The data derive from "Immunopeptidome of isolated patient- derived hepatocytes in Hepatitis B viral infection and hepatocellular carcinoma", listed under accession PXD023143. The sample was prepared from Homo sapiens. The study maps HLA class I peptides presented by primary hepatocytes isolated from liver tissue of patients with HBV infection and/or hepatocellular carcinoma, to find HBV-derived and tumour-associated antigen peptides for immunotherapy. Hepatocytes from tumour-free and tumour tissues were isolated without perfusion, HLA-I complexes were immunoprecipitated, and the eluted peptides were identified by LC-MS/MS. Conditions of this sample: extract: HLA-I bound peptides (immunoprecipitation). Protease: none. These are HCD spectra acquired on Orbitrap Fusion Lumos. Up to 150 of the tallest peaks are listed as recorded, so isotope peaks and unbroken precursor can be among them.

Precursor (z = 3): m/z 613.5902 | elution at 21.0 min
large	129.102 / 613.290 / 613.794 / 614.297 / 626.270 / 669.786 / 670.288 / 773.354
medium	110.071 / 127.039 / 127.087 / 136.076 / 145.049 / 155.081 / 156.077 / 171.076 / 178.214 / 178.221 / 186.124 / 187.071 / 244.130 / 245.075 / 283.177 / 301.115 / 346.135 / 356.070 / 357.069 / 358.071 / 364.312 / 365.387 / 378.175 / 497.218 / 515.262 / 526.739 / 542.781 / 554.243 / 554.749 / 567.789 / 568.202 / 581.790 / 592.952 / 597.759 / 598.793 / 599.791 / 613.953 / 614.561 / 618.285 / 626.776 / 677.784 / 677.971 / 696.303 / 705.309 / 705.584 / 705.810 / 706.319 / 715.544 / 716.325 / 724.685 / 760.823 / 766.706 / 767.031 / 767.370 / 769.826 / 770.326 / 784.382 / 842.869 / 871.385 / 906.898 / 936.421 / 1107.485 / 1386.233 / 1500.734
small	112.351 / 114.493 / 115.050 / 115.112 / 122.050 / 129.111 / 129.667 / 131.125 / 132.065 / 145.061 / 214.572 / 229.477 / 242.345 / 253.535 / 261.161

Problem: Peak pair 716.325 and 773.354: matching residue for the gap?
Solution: The spacing comes out at 57.029. That corresponds to glycine (G), residue mass 57.021.

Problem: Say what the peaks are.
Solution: 669.786 (y16(2+)); 670.288 (y16(2+) isotope); 626.270 (y15(2+)); 773.354 (y9); 705.810 (y17(2+) isotope); 554.243 (y13(2+)); 769.826 (y18(2+)); 626.776 (y15(2+) isotope); 705.309 (y17(2+)); 554.749 (y13(2+) isotope); 515.262 (y5); 1107.485 (y13); 770.326 (y18(2+) isotope); 696.303 (y17-H2O(2+)); 597.759 (y14(2+)); 136.076 (imm. Y); 301.115 (b4); 378.175 (y9-H2O(2+)); 716.325 (y8); 760.823 (y18-H2O(2+)); 936.421 (y10); 110.071 (imm. H); 156.077 (y1); 497.218 (y11(2+)); 115.050 (b2)

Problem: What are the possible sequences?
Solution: GGGEEASGSGGGYGGGSGKSSH
Reliability: firm

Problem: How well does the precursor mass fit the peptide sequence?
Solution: The computed m/z is 613.5894; the error is therefore +1.3 ppm.

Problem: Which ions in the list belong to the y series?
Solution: y1, y5, y8, y9, y10, y11, y13, y14, y15, y16, y17 and y18.

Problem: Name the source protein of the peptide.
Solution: Keratin, type I cytoskeletal 9 (KRT9, P35527), residues 601 to 622.